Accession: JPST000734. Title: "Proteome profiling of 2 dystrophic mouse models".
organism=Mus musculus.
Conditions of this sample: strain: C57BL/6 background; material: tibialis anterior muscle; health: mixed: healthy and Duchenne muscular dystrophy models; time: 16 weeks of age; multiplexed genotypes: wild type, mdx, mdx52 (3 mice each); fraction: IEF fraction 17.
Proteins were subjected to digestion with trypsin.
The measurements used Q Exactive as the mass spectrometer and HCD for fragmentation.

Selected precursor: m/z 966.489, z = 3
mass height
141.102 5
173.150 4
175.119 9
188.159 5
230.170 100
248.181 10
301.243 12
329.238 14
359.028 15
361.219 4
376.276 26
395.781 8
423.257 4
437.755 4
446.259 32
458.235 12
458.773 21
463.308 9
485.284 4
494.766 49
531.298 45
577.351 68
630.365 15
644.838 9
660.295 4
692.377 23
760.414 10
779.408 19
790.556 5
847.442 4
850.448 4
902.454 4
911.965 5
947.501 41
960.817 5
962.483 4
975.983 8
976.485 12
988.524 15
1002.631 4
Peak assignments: 230.170: tag ion, 301.243: a1, 329.238: b1, 376.276: y1, 458.235: internal DVSR, 463.308: y2, 494.766: b7(2+), 531.298: b3, 577.351: y4, 630.365: b4, 644.838: b10(2+), 692.377: y5, 779.408: y6, 850.448: y7, 902.454: b14-H2O(2+), 947.501: y8, 960.817: precursor-NH3(3+), 975.983: b15(2+), 976.485: b15(2+) iso1, 988.524: b7
Match: (+229.16)-VSDVSRDSVNLTW(+31.99)TEPASDGGSK(+229.16)
Assignment confidence: 0.85
Mods: a TMT 6/10/11-plex tag on the N-terminus, dioxidation on W13 and a TMT 6/10/11-plex tag on K23
Elemental formula: C116[13C]8H199N31[15N]2O46
Backbone bonds with an ion: 12 of 22
Taxon: Mus musculus
Observed mass: 2896.445 Da
Order not shown by the fragments: S2-D3, S5-D7, S8-N10, L11-E15